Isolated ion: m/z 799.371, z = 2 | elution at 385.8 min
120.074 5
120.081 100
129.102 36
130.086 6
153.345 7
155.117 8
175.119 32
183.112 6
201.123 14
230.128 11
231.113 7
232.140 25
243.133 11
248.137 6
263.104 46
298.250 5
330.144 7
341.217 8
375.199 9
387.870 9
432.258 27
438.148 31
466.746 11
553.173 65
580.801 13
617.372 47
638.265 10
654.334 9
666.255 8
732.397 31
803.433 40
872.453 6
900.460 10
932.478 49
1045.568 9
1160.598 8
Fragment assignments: [(120.081, "immonium F"), (175.119, "y1"), (183.112, "int(SI-18)"), (201.123, "int(SI)"), (232.140, "y2"), (243.133, "int(IE)"), (263.104, "int(FD)"), (432.258, "y4"), (438.148, "b3"), (466.746, "y9^2"), (553.173, "b4"), (580.801, "y11^2"), (617.372, "y6"), (638.265, "a5"), (654.334, "y12^2"), (666.255, "b5"), (732.397, "y7"), (803.433, "y8"), (932.478, "y9"), (1045.568, "y10"), (1160.598, "y11")]
Sequences that fit:
1) C[+39.9949]FFDIEADGKSIGR 75%
Measured neutral mass: 1596.727 Da

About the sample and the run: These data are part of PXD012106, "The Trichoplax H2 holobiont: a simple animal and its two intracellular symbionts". The biological material was derived from Trichoplax sp. H2. Sample conditions: material: whole animals. Proteins were proteolysed with trypsin. The instrument was Q Exactive, and the fragmentation method was HCD.